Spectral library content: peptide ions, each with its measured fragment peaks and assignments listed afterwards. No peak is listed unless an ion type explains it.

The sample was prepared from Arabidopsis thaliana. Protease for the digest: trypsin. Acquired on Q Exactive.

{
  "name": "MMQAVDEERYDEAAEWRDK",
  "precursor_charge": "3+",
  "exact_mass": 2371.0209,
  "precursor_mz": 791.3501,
  "ms2": [[604.321, 11, "y4"], [733.366, 4, "y5"], [784.362, 4, "y12++"], [804.400, 4, "y6"], [848.887, 23, "y13++"], [875.443, 4, "y7"], [906.396, 42, "y14++"], [946.925, 9, "y15-H2O++"], [955.931, 53, "y15++"], [991.448, 100, "y16++"], [1004.473, 6, "y8"], [1046.469, 59, "y17-H2O++"], [1055.481, 81, "y17++"], [1120.999, 38, "y18++"]]
}
Reliability: 99%

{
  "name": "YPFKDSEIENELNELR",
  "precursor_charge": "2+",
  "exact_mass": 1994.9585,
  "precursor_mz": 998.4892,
  "ms2": [[531.292, 4, "y4"], [536.292, 5, "b4"], [651.313, 5, "b5"], [794.893, 17, "y13++"], [868.435, 20, "y14++"], [887.457, 12, "y7"], [916.953, 32, "y15++"], [989.488, 33, "precursor-H2O++"], [1016.500, 22, "y8"], [1129.580, 20, "y9"], [1258.632, 10, "y10"], [1345.664, 56, "y11"], [1460.696, 100, "y12"], [1588.778, 39, "y13"], [1735.847, 49, "y14"]]
}
Reliability: 99%